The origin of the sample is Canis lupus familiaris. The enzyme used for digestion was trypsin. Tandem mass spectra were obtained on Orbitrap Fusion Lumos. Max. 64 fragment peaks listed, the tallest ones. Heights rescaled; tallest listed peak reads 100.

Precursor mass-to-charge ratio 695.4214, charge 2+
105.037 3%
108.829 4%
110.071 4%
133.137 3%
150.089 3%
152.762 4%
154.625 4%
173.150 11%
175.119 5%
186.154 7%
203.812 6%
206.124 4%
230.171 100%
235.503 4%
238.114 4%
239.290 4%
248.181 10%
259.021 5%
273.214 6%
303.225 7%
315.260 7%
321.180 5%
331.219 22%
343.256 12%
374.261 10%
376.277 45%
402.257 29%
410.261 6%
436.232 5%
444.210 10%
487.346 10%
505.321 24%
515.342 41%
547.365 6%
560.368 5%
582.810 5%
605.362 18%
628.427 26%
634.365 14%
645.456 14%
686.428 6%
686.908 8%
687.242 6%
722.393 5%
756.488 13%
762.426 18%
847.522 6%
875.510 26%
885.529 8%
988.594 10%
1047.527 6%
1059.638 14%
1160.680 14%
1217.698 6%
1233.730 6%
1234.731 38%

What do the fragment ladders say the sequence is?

The 2+ precursor at m/z 695.4214 corresponds to a neutral mass of 1388.828 Da.

y series, read from the C-terminus, starting from water plus a proton (19.018):
y1 376.277: +357.259 = K(+229.16)
y2 505.321: +129.044 = E
y3 634.365: +129.044 = E
y4 762.426: +128.061 = Q
y5 875.510: +113.084 = L/I
y6 988.594: +113.084 = L/I
y7 1059.638: +71.044 = A
Gap from the last y ion to MH+: 330.20 = T with the terminal +229.16

b ions read from the N-terminal end; the starting point is a proton (1.007):
b1 331.219: +330.212 = T with the terminal +229.16
b2 402.257: +71.038 = A
b3 515.342: +113.085 = L/I
b4 628.427: +113.085 = L/I
b5 756.488: +128.061 = Q
b6 885.529: +129.041 = E
Final b -> MH+ less water: 486.30 = a mass that would fit E + K(+229.16)

Peptide match [TMT6plex]-TALLQEEK[TMT6plex]; calc. mass 1388.828 Da. Note that the steps do not separate L from I.

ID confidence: very strong, 99%
Interpreted peaks: 230.17 tag ion | 303.23 a1 | 331.22 b1 | 374.26 a2 | 376.28 y1 | 402.26 b2 | 487.35 a3 | 505.32 y2 | 515.34 b3 | 628.43 b4 | 634.37 y3 | 686.91 parent-NH3(2+) | 756.49 b5 | 762.43 y4 | 875.51 y5 | 885.53 b6 | 988.59 y6 | 1059.64 y7